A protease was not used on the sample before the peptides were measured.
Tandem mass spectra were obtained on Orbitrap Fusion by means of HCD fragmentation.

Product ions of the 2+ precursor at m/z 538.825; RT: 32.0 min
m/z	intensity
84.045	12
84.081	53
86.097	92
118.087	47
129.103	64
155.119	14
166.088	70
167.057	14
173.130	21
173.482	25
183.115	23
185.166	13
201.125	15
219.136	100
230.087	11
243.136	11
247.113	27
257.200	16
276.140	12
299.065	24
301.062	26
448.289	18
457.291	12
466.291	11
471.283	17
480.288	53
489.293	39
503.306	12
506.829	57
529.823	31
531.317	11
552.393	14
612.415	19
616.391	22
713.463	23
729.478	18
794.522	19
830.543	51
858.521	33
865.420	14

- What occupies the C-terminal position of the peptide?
  Valine (V)

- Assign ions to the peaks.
  y1 +V 118.087, y2 +T 219.136, y7 830.543, y8²⁺ +M(ox) 489.293, b2 +VM(ox) 247.113, b4 +KK 503.306, b5 +I 616.391, b6 +I 729.478, b7 +E 858.521, b8²⁺ +T 480.288, y2-H2O 201.125, y8-CH4SO²⁺ 457.291, b2-CH4SO 183.115, b5-CH4SO 552.393, b7-CH4SO 794.522, b8-H2O²⁺ 471.283, precursor-CH4SO²⁺ 506.829, precursor-H2O²⁺ 529.823, internal-IE 243.136, internal-KK 257.200, internal-M(ox)K 276.140, Imm-E-H2O 84.045, Imm-K-NH3 84.081, Imm-L/I 86.097

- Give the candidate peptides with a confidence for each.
  - VM(ox)KKIIETV (prob. 99%)

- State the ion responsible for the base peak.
  Ion: y2. m/z: 219.136. Corresponds to the last 2 residues (TV), charge 1+.

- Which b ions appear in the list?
  b2, b4, b5, b6, b7 and b8.

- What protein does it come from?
  Ubiquitin-like-conjugating enzyme ATG3 (ATG3, Q9NT62), residues 269 to 277.

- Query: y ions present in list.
  y1, y2, y7 and y8.